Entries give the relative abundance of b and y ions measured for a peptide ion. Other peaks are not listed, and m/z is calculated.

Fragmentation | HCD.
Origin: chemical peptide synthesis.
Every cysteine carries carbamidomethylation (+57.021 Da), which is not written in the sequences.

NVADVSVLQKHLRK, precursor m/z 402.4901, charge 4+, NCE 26
147.113 40 y1
185.124 7 y4^3+
214.119 18 b2
308.203 8 y7^3+
341.226 8 y8^3+
341.230 8 y5^2+
370.237 33 y9^3+
400.183 8 b4
405.259 18 y6^2+
416.298 44 y3
441.602 17 y11^3+
461.801 78 y7^2+
465.281 58 y12^3+
511.335 40 y8^2+
554.851 100 y9^2+
604.385 53 y10^2+
661.899 38 y11^2+
681.452 7 y5
697.417 13 y12^2+
809.510 5 y6

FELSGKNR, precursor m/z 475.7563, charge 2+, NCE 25
175.119 5 y1
237.643 1 y4^2+
277.118 83 b2
281.159 4 y5^2+
289.162 3 y2
337.701 74 y6^2+
390.202 11 b3
402.222 28 y7^2+
417.257 3 y3
474.278 24 y4
477.234 4 b4
561.310 67 y5
674.394 100 y6
776.394 2 b7
803.437 12 y7

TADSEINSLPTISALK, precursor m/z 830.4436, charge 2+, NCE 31
147.113 21 y1
173.092 21 b2
260.197 7 y2
288.119 25 b3
331.234 6 y3
375.151 12 b4
418.266 29 y4
504.194 29 b5
531.350 6 y5
617.278 8 b6
729.451 100 y7
731.321 4 b7
842.535 24 y8
929.567 31 y9
931.437 5 b9
1043.609 69 y10
1156.694 33 y11
1285.736 7 y12
1372.768 8 y13
1487.795 6 y14

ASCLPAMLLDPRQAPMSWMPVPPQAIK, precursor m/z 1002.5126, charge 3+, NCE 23
147.113 4 y1
159.076 3 b2
319.107 74 b3
425.263 7 y8^2+
432.191 34 b4
529.244 4 b5
556.345 3 y5
600.281 6 b6
653.398 53 y6
731.321 15 b7
741.386 6 y13^2+
844.406 8 b8
849.519 68 y8
957.490 6 b9
967.511 100 y17^2+
980.560 12 y9
1013.489 3 b18^2+
1025.024 13 y18^2+
1072.517 8 b10
1079.009 6 b19^2+
1081.566 9 y19^2+
1138.108 14 y20^2+
1203.628 7 y21^2+
1239.147 7 y22^2+
1287.673 91 y23^2+
1344.215 4 y24^2+
1481.764 3 y13
1524.766 5 b14

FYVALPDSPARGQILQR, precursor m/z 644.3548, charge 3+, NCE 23
175.119 1 y1
311.139 29 b2
410.207 11 b3
481.245 9 b4
519.812 1 y9^2+
563.328 11 y10^2+
594.329 8 b5
620.841 2 y11^2+
637.830 1 b12^2+
669.368 100 y12^2+
725.910 22 y13^2+
761.428 58 y14^2+
810.963 62 y15^2+
892.494 4 y16^2+

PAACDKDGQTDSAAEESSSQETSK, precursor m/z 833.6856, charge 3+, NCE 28
147.113 6 y1
169.097 30 b2
234.145 17 y2
240.134 20 b3
335.193 26 y3
400.165 10 b4
464.235 15 y4
472.201 6 b9^2+
515.192 18 b5
522.724 11 b10^2+
580.238 49 b11^2+
591.760 6 y11^2+
592.294 12 y5
623.754 32 b12^2+
627.278 3 y12^2+
643.287 7 b6
659.272 58 b13^2+
679.326 30 y6
694.791 56 b14^2+
758.314 9 b7
759.312 61 b15^2+
766.358 52 y7
778.832 3 y15^2+
815.335 11 b8
823.834 43 b16^2+
853.390 100 y8
867.350 18 b17^2+
943.394 14 b9
954.382 3 b19^2+
982.432 84 y9
992.933 7 y19^2+
1018.411 3 b20^2+
1044.442 6 b10
1050.446 5 y20^2+
1082.932 6 b21^2+
1111.475 75 y10
1130.461 9 y21^2+
1133.456 3 b22^2+
1159.468 11 b11
1165.980 26 y22^2+
1182.512 82 y11
1201.498 11 y23^2+
1246.500 6 b12
1253.549 17 y12
1317.538 10 b13
1340.581 18 y13
1388.575 5 b14
1455.608 8 y14

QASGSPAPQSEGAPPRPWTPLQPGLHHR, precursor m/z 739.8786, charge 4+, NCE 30
175.119 23 y1
200.103 17 b2
287.135 4 b3
312.178 6 y2
358.701 37 y6^2+
431.188 10 b5
449.237 9 y3
527.799 4 y9^2+
599.278 18 b7
619.342 8 y5
671.362 4 y11^2+
716.395 100 y6
786.745 53 y21^3+
810.424 7 y22^3+
824.390 4 b9
844.454 14 y7
846.466 6 y14^2+
871.786 11 y24^3+
894.992 66 y15^2+
930.511 11 y16^2+
959.021 54 y17^2+
1023.543 24 y18^2+
1054.590 12 y9
1067.059 69 y19^2+
1131.088 8 y20^2+
1179.614 26 y21^2+
1215.133 6 y22^2+
1263.659 3 y23^2+
1438.770 5 y12

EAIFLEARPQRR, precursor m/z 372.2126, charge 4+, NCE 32
175.119 79 y1
261.828 15 y6^3+
304.842 9 y7^3+
342.537 21 y8^3+
391.560 21 y9^3+
392.238 39 y6^2+
456.760 100 y7^2+
513.302 86 y8^2+
556.331 9 y4
586.836 30 y9^2+

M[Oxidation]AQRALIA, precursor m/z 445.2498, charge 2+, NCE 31
203.139 21 y2
219.080 4 b2
252.123 26 b4^2+
287.642 47 b5^2+
344.184 4 b6^2+
347.138 2 b3
503.239 8 b4
543.361 6 y5
574.277 55 b5
671.420 13 y6
687.361 100 b6
742.457 10 y7
800.445 6 b7

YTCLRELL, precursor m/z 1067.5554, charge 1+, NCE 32
425.149 59 b3
530.330 20 y4
538.233 20 b4
643.414 25 y5
694.334 100 b5
803.444 13 y6
823.377 63 b6
936.461 49 b7

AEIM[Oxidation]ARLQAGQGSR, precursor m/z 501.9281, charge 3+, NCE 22
175.119 1 y1
201.087 27 b2
288.148 1 y6^2+
314.171 7 b3
319.172 2 y3
344.676 2 b6^2+
401.218 1 b7^2+
408.720 1 y8^2+
447.231 2 y4
461.206 3 b4
465.247 7 b8^2+
486.770 6 y9^2+
500.766 5 b9^2+
504.252 9 y5
522.289 24 y10^2+
575.290 9 y6
595.807 57 y11^2+
652.349 100 y12^2+
688.345 4 b6
703.348 4 y7
716.870 6 y13^2+

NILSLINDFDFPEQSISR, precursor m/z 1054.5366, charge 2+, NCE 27
175.119 17 y1
228.134 60 b2
262.151 26 y2
341.218 21 b3
428.250 25 b4
541.334 21 b5
816.421 100 y7
963.489 30 y8
1225.585 28 y10
1454.655 79 y12
1567.739 36 y13